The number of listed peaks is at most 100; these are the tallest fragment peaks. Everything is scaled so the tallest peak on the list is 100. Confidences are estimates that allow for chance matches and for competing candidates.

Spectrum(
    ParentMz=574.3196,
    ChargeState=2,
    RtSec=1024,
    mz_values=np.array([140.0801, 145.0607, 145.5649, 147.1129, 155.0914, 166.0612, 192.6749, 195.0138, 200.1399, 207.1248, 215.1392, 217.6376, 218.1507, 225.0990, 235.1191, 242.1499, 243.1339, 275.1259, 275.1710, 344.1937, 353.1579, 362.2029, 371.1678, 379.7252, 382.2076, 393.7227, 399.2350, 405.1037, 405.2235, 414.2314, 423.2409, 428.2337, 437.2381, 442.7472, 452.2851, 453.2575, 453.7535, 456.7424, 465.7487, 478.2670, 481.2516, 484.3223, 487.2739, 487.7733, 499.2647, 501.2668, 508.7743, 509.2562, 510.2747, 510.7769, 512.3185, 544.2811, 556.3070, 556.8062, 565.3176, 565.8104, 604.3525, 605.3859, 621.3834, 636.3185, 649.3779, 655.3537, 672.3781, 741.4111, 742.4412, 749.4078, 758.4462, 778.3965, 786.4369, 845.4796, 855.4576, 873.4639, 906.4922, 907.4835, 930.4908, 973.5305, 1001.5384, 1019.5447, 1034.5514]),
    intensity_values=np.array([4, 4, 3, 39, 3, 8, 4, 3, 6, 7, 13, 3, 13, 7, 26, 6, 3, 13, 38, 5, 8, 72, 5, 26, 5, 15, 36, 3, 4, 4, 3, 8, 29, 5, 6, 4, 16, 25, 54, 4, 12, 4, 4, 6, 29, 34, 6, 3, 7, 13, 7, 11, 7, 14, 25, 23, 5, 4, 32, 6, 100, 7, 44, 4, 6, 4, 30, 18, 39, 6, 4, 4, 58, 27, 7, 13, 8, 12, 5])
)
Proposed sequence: LERIHHSGAK 99%
Mods: none; Chemical formula: C49H82N18O14; Theoretical neutral mass: 1146.6258 Da; Intensity explained: 65%
Assigned peaks:
ion	m/z
b5	649.3779
y4	362.2029
b8(2+)	465.7487
b6	786.4369
y1	147.1129
y3	275.1710
b3	399.2350
b9(2+)	501.2668
a5	621.3834
a6	758.4462
b7(2+)	437.2381
y5	499.2647
precursor-H2O(2+)	565.3176
b8-H2O(2+)	456.7424
precursor-NH3(2+)	565.8104
b6(2+)	393.7227
a2	215.1392
y2	218.1507
HH internal	275.1259
y5-H2O	481.2516
b7-H2O(2+)	428.2337
HSGA internal	353.1579
HS internal	225.0990
b4	512.3185
b8	930.4908
y9-H2O(2+)	508.7743
a7	845.4796
y2-H2O	200.1399
y6	636.3185
y4-H2O	344.1937
y9	1034.5514
b3-NH3	382.2076
a4	484.3223
SG internal	145.0607
b7	873.4639
y7	749.4078
y8(2+)	453.2575
b7-H2O	855.4576
b2	243.1339

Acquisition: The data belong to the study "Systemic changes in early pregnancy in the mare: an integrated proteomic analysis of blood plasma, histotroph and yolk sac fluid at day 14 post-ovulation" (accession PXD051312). Derived from Equus caballus. Digestion was done with trypsin. Fragmentation by HCD.